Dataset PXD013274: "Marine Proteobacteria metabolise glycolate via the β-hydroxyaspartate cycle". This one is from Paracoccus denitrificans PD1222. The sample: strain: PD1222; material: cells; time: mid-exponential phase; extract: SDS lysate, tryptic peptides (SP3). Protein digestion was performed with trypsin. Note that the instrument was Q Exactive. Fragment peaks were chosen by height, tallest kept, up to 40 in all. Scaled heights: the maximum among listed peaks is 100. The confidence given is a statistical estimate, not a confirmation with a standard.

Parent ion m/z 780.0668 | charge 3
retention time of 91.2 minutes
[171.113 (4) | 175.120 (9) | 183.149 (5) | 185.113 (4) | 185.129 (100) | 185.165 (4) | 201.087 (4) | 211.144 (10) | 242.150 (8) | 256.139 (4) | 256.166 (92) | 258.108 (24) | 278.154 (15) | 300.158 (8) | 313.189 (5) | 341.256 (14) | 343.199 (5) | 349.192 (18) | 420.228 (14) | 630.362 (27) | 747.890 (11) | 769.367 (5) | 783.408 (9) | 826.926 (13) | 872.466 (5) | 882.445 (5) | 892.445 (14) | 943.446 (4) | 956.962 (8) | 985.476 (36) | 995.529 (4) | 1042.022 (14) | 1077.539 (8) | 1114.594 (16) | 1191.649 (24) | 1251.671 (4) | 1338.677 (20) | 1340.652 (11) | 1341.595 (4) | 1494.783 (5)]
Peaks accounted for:
y2 +MK	278.154
y3 +A	349.192
y4 +A	420.228
y6 +PL	630.362
y8 +NQ	872.466
y10 +EL	1114.594
y12 +SH	1338.677
y14 +GV	1494.783
y14^2	747.890
y15^2 +A	783.408
y16^2 +S	826.926
y17^2 +M	892.445
y18^2 +E	956.962
y19^2 +G	985.476
y20^2 +L	1042.022
y21^2 +A	1077.539
b2 +LA	185.129
b3 +A	256.166
internal-LG	171.113
internal-PL-28	183.149
internal-PL	211.144
internal-ALG	242.150
internal-LGE	300.158
internal-AALG	313.189
Proposed peptide: LAALGEMSAGVSHELNQPLAAMK, very high
Elemental formula: C100H168N28O32S2 | Monoisotopic mass: 2337.1821 Da | Backbone bonds with an ion: 15 of 22 | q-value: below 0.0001 | Source protein: C4-dicarboxylate transport sensor protein DctB (Pden_2963, A1B6A3) | Protein's organism: Paracoccus denitrificans | Observed mass: 2337.179 Da